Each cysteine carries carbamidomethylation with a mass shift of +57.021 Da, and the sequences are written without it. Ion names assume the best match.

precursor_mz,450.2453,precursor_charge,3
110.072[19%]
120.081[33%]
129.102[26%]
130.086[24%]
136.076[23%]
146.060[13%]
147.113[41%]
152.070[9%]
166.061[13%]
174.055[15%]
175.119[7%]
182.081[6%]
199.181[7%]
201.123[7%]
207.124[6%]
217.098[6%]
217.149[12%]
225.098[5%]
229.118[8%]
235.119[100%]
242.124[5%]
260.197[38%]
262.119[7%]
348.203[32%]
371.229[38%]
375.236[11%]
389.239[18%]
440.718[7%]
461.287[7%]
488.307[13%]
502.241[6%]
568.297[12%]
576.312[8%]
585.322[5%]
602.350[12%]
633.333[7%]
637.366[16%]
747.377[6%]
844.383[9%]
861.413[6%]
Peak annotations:
147.113: y1 +K
260.197: y2 +L
389.239: y3 +E
488.307: y4 +V
602.350: y5 +N
235.119: b2 +PH
348.203: b3 +I
461.287: b4 +L
576.312: b5 +D
633.333: b6 +G
747.377: b7 +N
861.413: b8 +N
129.102: y1-H2O
130.086: y1-NH3
371.229: y3-H2O
585.322: y5-NH3
207.124: a2
201.123: internal-LD-CO
229.118: internal-LD
110.072: immonium H
Call: PHILDGNNVELK, 99%
Molecular formula: C59H97N17O19
Monoisotopic mass: 1347.7147 Da
Precursor error: -0.4 ppm
Taxon: Danio rerio
Measured neutral mass: 1347.714 Da
Order not fixed by the main ion series: P1-H2

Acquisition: Sample origin: Danio rerio. Experimental condition: material: larval heads. Proteolytic enzyme: trypsin. Note that the instrument was Q Exactive. Where isotope peaks gave a fragment's charge, it was converted to its singly charged m/z.